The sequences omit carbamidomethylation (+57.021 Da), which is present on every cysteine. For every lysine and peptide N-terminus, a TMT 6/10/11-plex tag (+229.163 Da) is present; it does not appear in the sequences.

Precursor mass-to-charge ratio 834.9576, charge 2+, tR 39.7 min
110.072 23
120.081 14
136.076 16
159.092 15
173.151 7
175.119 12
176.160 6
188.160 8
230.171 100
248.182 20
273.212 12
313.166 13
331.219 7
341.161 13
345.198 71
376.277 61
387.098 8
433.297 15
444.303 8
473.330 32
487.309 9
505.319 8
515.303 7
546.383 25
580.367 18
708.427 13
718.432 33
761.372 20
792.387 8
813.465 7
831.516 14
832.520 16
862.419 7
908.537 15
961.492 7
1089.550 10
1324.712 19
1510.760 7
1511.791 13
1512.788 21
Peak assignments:
230.171 cleaved tag
345.198 b1
376.277 y1
761.372 b5
1324.712 y10
580.367 y3
433.297 y2
908.537 y6
120.081 F immonium
708.427 y4
1089.550 b8
487.309 a3
862.419 b6
515.303 b3
961.492 b7
Top candidate: N[Deamidated]GIMDTVQFGK (confidence 99%)
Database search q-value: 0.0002
Order not fixed by the main ion series: G2-I3, M4-D5

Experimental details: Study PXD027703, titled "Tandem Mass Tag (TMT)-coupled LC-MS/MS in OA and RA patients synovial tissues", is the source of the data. Biological source: Homo sapiens. Experimental condition: run type: fraction series; material: synovial tissue; mixed groups: rheumatoid arthritis pools and osteoarthritis pools; extract: high pH reversed-phase peptide fraction. Protease used: trypsin. Fragmentation by HCD; spectra measured on Q Exactive.